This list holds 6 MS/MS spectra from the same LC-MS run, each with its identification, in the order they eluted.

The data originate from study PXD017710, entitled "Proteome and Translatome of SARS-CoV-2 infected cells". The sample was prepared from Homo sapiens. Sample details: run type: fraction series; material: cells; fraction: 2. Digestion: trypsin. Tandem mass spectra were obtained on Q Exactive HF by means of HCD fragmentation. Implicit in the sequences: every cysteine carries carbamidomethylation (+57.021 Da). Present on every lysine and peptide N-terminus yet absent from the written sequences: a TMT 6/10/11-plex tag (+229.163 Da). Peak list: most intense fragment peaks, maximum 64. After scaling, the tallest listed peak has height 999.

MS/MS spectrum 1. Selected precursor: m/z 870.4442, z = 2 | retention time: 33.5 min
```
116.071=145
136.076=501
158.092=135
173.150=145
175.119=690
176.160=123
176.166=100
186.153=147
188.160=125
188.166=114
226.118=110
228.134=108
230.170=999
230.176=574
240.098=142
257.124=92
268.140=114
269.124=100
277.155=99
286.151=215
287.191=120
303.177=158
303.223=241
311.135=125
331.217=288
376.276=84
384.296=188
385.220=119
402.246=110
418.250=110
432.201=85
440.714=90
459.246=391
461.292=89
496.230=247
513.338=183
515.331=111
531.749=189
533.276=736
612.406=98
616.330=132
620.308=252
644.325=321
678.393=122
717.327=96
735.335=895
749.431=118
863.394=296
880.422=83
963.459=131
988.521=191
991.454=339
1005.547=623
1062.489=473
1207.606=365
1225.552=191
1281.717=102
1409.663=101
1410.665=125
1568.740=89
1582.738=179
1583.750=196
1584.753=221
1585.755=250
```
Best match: TSDSDQQAYLVQR (99%)
Assigned peaks: 136.076: imm Y, 158.092: y1-NH3+, 175.119: y1+, 228.134: internal VQ, 230.170: whole tag, 257.124: internal QQ, 277.155: internal YL, 286.151: y2-NH3+, 303.177: y2+, 303.223: a1+, 331.217: b1+, 385.220: y3-NH3+, 402.246: y3+, 418.250: b2+, 515.331: y4+, 533.276: b3+, 620.308: b4+, 678.393: y5+, 717.327: b5-H2O+, 735.335: b5+, 749.431: y6+, 863.394: b6+, 963.459: a7+, 988.521: y8-NH3+, 991.454: b7+, 1005.547: y8+, 1062.489: b8+, 1207.606: y10+, 1225.552: b9+, 1409.663: y12+, 1410.665: y12+ 13C

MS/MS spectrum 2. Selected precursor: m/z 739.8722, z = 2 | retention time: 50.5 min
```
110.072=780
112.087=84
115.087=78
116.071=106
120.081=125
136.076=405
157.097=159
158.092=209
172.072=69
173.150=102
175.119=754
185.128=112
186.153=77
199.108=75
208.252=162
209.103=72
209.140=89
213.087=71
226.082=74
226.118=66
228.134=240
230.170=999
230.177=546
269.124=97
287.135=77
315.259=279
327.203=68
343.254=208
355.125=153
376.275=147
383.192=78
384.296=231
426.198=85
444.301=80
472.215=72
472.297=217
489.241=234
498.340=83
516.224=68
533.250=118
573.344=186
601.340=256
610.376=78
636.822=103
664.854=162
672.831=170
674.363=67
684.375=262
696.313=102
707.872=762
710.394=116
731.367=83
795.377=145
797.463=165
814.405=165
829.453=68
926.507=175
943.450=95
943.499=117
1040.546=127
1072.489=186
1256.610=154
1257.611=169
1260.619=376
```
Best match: IEEM[+15.9949]LENAER (99%)
Assigned peaks: 112.087: imm R-NH3, 158.092: y1-NH3+, 175.119: y1+, 230.170: whole tag, 287.135: y2-NH3+, 315.259: a1+, 343.254: b1+, 444.301: a2+, 472.215: y4-NH3+, 472.297: b2+, 489.241: y4+, 573.344: a3+, 601.340: b3+, 684.375: b4-CH4SO+, 707.872: prec-CH4SO++, 731.367: y6+, 797.463: b5-CH4SO+, 814.405: y7-CH4SO+, 926.507: b6-CH4SO+, 943.450: y8-CH4SO+, 1040.546: b7-CH4SO+, 1072.489: y9-CH4SO+

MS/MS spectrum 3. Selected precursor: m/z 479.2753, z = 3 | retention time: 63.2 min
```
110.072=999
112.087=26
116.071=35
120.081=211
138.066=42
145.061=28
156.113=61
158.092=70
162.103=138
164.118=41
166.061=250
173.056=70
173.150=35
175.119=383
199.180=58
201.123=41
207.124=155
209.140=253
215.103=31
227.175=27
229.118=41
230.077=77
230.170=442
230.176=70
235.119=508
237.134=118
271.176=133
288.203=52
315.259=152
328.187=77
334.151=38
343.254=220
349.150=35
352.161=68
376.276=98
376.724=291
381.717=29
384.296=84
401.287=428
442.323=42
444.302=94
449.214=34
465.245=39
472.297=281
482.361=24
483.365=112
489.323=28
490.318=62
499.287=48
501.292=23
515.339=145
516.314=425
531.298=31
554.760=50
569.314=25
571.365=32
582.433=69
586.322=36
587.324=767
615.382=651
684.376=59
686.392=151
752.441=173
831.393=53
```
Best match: LEDPHVDIIR (99%)
Assigned peaks: 110.072: imm H, 112.087: imm R-NH3, 158.092: y1-NH3+, 175.119: y1+, 199.180: internal II-CO, 201.123: internal DI-CO, 207.124: internal PH-CO, 209.140: internal HV-CO, 215.103: internal VD, 227.175: internal II, 229.118: internal DI, 230.170: whole tag, 235.119: internal PH, 237.134: internal HV, 271.176: y2-NH3+, 288.203: y2+, 315.259: a1+, 328.187: internal VDI, 343.254: b1+, 352.161: internal HVD, 376.724: y6++, 401.287: y3+, 444.302: a2+, 449.214: internal DPHV, 465.245: internal HVDI, 472.297: b2+, 499.287: y4-NH3+, 516.314: y4+, 569.314: b3-H2O+, 587.324: b3+, 615.382: y5+, 684.376: b4+, 752.441: y6+

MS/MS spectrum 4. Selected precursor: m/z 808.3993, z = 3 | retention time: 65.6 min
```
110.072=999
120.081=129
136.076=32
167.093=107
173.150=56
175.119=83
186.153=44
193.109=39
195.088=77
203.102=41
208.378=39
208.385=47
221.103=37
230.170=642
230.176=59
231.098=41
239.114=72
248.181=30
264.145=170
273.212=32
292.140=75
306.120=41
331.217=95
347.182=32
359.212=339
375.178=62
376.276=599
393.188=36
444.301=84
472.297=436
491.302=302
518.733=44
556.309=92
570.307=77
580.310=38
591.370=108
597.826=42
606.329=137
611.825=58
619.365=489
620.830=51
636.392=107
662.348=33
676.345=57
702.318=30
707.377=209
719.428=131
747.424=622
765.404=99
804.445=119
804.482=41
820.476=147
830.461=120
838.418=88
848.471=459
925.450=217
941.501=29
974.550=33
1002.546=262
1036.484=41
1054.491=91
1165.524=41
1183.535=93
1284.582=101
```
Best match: ELFQTPGHTEESMTDDK (99%)
Assigned peaks: 110.072: imm H, 120.081: imm F, 167.093: internal GH-CO, 195.088: internal GH, 203.102: internal TE-CO, 221.103: internal HT-H2O, 230.170: whole tag, 231.098: internal TE, 239.114: internal HT, 292.140: internal PGH, 331.217: a1+, 359.212: b1+, 376.276: y1+, 393.188: internal TPGH, 444.301: a2+, 472.297: b2+, 491.302: y2+, 570.307: b8++, 591.370: a3+, 606.329: y3+, 611.825: b9-H2O++, 619.365: b3+, 620.830: b9++, 676.345: b10-H2O++, 702.318: y10-H2O++, 707.377: y4+, 719.428: a4+, 747.424: b4+, 820.476: a5+, 830.461: b5-H2O+, 838.418: y5+, 848.471: b5+, 925.450: y6+, 974.550: a7+, 1002.546: b7+, 1036.484: y7-H2O+, 1054.491: y7+, 1165.524: y8-H2O+, 1183.535: y8+, 1284.582: y9+

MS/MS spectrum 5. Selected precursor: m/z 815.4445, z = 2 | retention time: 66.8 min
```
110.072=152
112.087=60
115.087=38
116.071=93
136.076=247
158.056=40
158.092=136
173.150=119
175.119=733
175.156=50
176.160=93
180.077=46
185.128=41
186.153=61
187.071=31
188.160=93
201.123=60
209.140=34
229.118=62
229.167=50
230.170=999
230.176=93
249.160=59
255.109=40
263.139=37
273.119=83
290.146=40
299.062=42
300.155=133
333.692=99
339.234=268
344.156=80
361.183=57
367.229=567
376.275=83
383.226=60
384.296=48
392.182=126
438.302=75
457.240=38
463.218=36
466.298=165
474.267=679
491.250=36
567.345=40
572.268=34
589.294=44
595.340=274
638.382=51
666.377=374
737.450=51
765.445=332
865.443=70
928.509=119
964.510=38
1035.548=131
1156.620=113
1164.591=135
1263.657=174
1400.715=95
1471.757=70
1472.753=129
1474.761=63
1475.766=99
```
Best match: HVEAVYIDIADR (99%)
Assigned peaks: 110.072: imm H, 112.087: imm R-NH3, 136.076: imm Y, 158.092: y1-NH3+, 175.119: y1+, 185.128: internal IA, 187.071: internal AD, 201.123: internal VE-CO, 229.118: internal VE, 230.170: whole tag, 263.139: internal VY, 273.119: y2-NH3+, 290.146: y2+, 300.155: internal VEA, 339.234: a1+, 344.156: y3-NH3+, 361.183: y3+, 367.229: b1+, 392.182: internal YID, 438.302: a2+, 457.240: y4-NH3+, 463.218: internal EAVY, 466.298: b2+, 474.267: y4+, 491.250: internal VYID, 567.345: a3+, 572.268: y5-NH3+, 589.294: y5+, 595.340: b3+, 638.382: a4+, 666.377: b4+, 737.450: a5+, 765.445: b5+, 865.443: y7+, 928.509: b6+, 964.510: y8+, 1035.548: y9+, 1156.620: b8+, 1164.591: y10+, 1263.657: y11+

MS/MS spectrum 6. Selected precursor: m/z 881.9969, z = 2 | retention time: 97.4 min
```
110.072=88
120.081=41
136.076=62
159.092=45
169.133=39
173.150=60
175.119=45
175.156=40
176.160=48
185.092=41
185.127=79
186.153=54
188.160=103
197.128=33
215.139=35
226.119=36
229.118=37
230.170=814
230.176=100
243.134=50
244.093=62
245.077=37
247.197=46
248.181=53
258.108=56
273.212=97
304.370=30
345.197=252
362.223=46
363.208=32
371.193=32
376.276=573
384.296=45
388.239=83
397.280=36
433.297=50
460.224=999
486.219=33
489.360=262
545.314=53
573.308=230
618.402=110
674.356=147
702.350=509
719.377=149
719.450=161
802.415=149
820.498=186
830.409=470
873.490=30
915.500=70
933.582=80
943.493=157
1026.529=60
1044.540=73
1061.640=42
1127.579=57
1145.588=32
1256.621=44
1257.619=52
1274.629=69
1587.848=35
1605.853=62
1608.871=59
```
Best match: DDLEQLTTEIK (99%)
Assigned peaks: 197.128: internal LT-H2O, 215.139: internal LT, 229.118: internal DL, 230.170: whole tag, 243.134: internal LE, 258.108: internal EQ, 345.197: b1+, 371.193: internal LEQ, 376.276: y1+, 460.224: b2+, 486.219: internal DLEQ, 489.360: y2+, 545.314: a3+, 573.308: b3+, 618.402: y3+, 674.356: a4+, 702.350: b4+, 719.450: y4+, 802.415: a5+, 820.498: y5+, 830.409: b5+, 873.490: prec-NH3++, 915.500: a6+, 933.582: y6+, 943.493: b6+, 1026.529: b7-H2O+, 1044.540: b7+, 1061.640: y7+, 1127.579: b8-H2O+, 1145.588: b8+, 1256.621: b9-H2O+, 1257.619: b9-H2O+ 13C, 1274.629: b9+